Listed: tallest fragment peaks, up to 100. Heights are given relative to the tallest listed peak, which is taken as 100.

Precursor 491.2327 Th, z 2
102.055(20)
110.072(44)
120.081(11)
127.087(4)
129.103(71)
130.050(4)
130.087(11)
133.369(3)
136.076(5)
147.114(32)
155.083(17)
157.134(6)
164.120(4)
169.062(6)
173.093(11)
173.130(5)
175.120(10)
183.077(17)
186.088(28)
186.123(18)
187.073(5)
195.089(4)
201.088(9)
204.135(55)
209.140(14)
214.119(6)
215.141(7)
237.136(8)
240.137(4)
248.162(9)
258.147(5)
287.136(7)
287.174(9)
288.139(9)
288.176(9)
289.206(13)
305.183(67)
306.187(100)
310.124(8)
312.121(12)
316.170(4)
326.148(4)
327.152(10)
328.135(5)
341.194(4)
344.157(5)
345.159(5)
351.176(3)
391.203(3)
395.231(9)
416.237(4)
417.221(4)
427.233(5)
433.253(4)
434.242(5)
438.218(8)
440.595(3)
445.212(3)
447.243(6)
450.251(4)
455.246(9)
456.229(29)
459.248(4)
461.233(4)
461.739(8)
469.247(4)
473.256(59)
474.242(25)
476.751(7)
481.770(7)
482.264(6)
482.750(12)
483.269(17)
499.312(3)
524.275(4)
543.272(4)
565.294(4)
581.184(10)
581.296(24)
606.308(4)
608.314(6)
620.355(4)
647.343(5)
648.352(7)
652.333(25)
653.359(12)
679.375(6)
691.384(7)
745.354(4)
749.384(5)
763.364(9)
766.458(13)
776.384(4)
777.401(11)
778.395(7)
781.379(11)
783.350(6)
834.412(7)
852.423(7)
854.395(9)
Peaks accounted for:
y1	147.114
y2	248.162
y3	395.231
y4	524.275
y5	581.296
y6	652.333
y7	781.379
b2	201.088
y1-H2O	129.103
y1-NH3	130.087
y7-H2O	763.364
b2-H2O	183.077
b3-H2O	312.121
a1	102.055
a2	173.093
F immonium	120.081
Rank 1: EAEAGEFTK [very strong, 99%]
Mods: none
Chemical formula: C42H64N10O17
Calculated monoisotopic mass: 980.4451 Da
Precursor error: +5.9 ppm
Matched intensity: 24%
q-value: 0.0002
From protein: tRNA modification GTPase MnmE (mnmE, A0A8S0XUX2)
Residues: 110-118
Residues whose order the peaks leave open: E1-A2

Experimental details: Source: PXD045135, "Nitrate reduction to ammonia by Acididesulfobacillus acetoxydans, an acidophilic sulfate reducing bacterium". Taxon: Acididesulfobacillus acetoxydans. Sample conditions: strain: DSM 29876; material: cells; medium: anoxic basal medium with glycerol and yeast extract; time: mid-exponential phase; treatment: nitrate as electron acceptor (20 mM nitrate). The digesting enzyme was trypsin. Fragment spectra were generated by HCD and measured on Orbitrap Exploris 480.